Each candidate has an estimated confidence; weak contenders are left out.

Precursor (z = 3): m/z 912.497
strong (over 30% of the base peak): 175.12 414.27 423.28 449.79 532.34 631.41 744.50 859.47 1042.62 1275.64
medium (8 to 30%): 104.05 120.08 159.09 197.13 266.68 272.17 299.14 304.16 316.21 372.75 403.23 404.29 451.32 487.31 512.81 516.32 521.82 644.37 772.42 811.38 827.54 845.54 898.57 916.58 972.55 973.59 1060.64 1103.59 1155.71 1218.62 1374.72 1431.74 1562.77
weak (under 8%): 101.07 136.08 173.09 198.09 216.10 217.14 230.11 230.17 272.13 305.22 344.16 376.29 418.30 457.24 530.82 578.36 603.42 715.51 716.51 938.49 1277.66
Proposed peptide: [+304.2071]-VQVLTAGSLMGVGDMISQQLVER
Match probability: 99%
Chemical formula: C111[13C]7H204N30[15N]2O37S2
Calculated mass: 2734.4682 Da
Explained intensity: 67%
Backbone bonds with an ion: 21 of 22
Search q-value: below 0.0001
Protein's organism: Mus musculus
Observed mass: 2734.469 Da
Order taken from the database: S17-Q18
Identified fragments: 101.07 (imm(Q)); 104.05 (imm(M)); 173.09 (TA internal); 175.12 (y1); 198.09 (SQ-H2O internal); 216.10 (SQ internal); 230.11 (TAG internal); 272.13 (VGD internal); 304.16 (y2); 305.22 (whole tag); 344.16 (SQQ internal); 376.29 (a1); 403.23 (y3); 404.29 (b1); 457.24 (ISQQ internal); 516.32 (y4); 532.34 (b2); 603.42 (a3); 631.41 (b3); 644.37 (y5); 716.51 (a4); 744.50 (b4); 827.54 (b5-H2O); 845.54 (b5); 859.47 (y7); 898.57 (b6-H2O); 916.58 (b6); 972.55 (y8); 973.59 (b7); 1042.62 (b8-H2O); 1060.64 (b8); 1103.59 (y9); 1155.71 (b9-H2O); 1218.62 (y10); 1275.64 (y11); 1374.72 (y12); 1431.74 (y13); 1562.77 (y14)

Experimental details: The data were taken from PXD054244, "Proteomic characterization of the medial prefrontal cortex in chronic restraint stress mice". Sample origin: Mus musculus. Recorded for this sample: material: medial prefrontal cortex. The protease used was trypsin. The peptides were measured on Orbitrap Fusion Lumos.